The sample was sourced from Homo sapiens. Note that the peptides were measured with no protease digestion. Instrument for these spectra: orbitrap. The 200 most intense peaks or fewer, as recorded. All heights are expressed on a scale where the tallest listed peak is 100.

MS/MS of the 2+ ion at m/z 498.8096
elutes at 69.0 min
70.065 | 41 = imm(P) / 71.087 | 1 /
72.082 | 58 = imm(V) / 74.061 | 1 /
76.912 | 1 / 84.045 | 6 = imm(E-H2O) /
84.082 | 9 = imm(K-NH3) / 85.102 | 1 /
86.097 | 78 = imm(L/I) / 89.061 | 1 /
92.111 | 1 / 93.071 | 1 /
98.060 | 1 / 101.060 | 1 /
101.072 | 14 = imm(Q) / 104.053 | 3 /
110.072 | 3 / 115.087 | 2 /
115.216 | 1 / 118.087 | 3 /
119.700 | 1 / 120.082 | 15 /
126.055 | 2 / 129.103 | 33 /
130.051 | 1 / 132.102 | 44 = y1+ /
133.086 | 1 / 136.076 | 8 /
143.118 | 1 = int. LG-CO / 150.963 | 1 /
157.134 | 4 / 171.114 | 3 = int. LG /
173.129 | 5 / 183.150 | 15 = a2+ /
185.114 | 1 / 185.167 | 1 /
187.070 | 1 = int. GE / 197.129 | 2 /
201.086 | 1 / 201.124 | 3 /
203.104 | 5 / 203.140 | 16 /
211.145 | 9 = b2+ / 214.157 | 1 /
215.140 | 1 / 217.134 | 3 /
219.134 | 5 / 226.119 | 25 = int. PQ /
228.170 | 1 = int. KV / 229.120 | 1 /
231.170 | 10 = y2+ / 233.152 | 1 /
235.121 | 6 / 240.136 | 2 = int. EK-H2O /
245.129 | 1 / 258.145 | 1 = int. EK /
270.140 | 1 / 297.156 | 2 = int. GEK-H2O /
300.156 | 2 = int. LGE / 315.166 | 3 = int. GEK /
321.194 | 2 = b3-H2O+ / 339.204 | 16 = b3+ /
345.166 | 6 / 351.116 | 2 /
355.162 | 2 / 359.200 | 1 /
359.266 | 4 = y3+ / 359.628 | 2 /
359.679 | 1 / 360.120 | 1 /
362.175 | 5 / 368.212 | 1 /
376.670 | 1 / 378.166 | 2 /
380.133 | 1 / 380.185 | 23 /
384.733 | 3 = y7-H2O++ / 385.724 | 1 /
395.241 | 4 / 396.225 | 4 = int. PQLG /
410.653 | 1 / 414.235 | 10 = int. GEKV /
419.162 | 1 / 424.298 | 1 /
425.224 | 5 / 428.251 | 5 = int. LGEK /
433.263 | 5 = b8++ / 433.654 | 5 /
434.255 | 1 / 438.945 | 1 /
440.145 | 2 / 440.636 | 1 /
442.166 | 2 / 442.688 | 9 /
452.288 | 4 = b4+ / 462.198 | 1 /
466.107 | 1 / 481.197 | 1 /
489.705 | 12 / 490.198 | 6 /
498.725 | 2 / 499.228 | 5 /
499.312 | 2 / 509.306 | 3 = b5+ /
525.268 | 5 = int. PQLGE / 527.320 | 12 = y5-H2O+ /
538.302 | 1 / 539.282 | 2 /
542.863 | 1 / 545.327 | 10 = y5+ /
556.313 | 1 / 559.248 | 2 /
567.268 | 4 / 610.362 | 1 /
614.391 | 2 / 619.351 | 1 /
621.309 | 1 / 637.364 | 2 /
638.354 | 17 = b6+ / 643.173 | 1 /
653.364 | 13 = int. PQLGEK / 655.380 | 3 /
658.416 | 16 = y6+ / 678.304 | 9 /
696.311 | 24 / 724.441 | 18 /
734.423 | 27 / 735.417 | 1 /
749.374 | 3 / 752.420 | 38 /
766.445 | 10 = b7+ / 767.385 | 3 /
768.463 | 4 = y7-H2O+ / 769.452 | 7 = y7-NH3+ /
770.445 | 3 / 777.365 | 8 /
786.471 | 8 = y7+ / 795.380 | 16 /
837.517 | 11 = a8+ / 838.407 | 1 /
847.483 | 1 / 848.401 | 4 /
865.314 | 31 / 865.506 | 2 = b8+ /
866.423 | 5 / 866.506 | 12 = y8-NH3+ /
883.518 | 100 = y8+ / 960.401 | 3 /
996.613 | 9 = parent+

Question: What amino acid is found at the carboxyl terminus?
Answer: It is leucine or isoleucine (L/I).

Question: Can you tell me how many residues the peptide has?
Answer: Length: 9 residues.

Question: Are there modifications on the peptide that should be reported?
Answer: No reportable modification.

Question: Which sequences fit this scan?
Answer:
1. LPQLGEKVL | 99%